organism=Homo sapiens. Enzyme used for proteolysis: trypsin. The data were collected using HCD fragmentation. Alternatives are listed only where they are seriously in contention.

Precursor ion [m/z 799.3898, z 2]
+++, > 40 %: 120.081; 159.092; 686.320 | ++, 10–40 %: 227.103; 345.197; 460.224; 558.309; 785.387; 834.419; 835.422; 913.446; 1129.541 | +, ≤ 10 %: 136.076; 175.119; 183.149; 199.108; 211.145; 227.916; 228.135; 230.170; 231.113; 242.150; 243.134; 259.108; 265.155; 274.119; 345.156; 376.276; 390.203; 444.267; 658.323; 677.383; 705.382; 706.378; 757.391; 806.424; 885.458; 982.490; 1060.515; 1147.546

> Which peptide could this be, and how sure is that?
{"[TMT6plex]-DDPEVQFSWFV": "99%"}

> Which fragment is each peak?
265.155 y2
345.197 b1
460.224 b2
686.320 b4
785.387 b5
913.446 b6
1060.515 b7
1147.546 b8
1129.541 b8-H2O
658.323 a4
757.391 a5
885.458 a6
199.108 internal PE-CO
227.103 internal PE
228.135 internal VQ
274.119 internal SW
120.081 immonium F
159.092 immonium W
230.170 whole tag

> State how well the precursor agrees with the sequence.
The calculated m/z is 799.3904, so the error is -0.8 ppm.

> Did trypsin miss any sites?
It has none.